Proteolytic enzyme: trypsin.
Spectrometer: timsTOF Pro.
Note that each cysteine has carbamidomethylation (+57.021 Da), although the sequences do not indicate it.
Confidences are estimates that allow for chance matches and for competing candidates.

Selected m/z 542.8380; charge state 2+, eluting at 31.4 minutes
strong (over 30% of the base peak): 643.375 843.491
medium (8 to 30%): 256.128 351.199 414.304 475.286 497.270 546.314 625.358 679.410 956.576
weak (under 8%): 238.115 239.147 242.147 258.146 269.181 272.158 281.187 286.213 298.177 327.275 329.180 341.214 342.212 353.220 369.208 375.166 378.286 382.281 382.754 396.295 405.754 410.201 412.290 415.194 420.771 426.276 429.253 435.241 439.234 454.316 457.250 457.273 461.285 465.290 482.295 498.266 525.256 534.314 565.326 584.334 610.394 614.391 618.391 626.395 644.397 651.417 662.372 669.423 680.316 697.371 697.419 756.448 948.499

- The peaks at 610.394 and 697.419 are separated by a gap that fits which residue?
  The distance between the peaks is 87.025, which fits the residue mass of serine (S), 87.032.

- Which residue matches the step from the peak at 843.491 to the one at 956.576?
  The peaks are 113.085 apart, matching leucine or isoleucine (L/I) with residue mass 113.084.

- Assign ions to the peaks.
  y4: 475.286
y5 +A: 546.314
y6 +P: 643.375
y7 +I: 756.448
y8 +S: 843.491
y9 +I: 956.576
b6: 610.394
b7 +S: 697.419
b8++ +L: 405.754
y2-NH3: 258.146
y4-H2O: 457.273
y6-H2O: 625.358
b7-H2O: 679.410
a7: 669.423
internal LQ: 242.147
internal PAS: 256.128
internal ASL: 272.158
internal SIP: 298.177
internal SLQ: 329.180
internal PASLQ: 497.270

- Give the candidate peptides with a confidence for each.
  #1 KISIPASLQK | 0.99

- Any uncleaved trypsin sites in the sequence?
  Count: 1. Location: after K1.

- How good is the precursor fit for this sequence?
  The theoretical value, m/z 542.8399, yields a relative error of -3.5 ppm.

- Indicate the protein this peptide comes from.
  Complement C3 (LOC113049641, A0A6P6K6U1, Carassius auratus), residues 281 to 290; it is shared, with other genes numbering 4.